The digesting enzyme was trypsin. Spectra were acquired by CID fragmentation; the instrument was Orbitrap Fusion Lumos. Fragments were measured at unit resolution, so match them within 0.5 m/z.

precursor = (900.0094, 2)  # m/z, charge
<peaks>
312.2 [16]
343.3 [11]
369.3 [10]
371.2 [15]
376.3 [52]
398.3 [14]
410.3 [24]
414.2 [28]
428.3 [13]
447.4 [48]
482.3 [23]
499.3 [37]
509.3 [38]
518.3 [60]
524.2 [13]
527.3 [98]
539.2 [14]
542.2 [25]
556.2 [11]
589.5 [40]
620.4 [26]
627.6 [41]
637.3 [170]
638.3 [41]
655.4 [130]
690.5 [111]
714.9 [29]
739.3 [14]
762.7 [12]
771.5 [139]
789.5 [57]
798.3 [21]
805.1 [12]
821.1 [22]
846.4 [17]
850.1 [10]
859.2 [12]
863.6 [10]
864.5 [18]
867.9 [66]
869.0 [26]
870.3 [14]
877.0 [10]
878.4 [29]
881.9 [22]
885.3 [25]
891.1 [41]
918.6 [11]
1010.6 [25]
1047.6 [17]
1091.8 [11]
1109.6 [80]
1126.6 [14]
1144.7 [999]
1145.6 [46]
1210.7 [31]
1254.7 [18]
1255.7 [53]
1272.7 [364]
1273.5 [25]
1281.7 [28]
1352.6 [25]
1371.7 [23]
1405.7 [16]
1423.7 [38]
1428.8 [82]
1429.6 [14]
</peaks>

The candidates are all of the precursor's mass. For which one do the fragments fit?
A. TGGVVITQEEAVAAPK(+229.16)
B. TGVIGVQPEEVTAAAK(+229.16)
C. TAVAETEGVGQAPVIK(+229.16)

The answer is B. Counting the matched b and y ions gives 10 for A, 28 for B and 3 for C.

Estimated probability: 0.99
Identified fragments: {"376.3": "y1", "410.3": "b5-H2O", "447.4": "y2", "499.3": "a6", "509.3": "b6-H2O", "518.3": "y3", "527.3": "b6", "589.5": "y4", "637.3": "b7-H2O or y10++", "655.4": "b7", "690.5": "y5", "714.9": "y12++", "771.5": "y6-H2O or y13++", "789.5": "y6", "821.1": "y14++", "891.1": "parent-H2O++", "918.6": "y7", "1010.6": "b10", "1109.6": "b11", "1144.7": "y9", "1145.6": "y9 isotope", "1210.7": "b12", "1255.7": "y10-NH3", "1272.7": "y10", "1273.5": "y10 isotope", "1281.7": "b13", "1352.6": "b14", "1371.7": "y11", "1423.7": "b15", "1428.8": "y12", "1429.6": "y12 isotope"}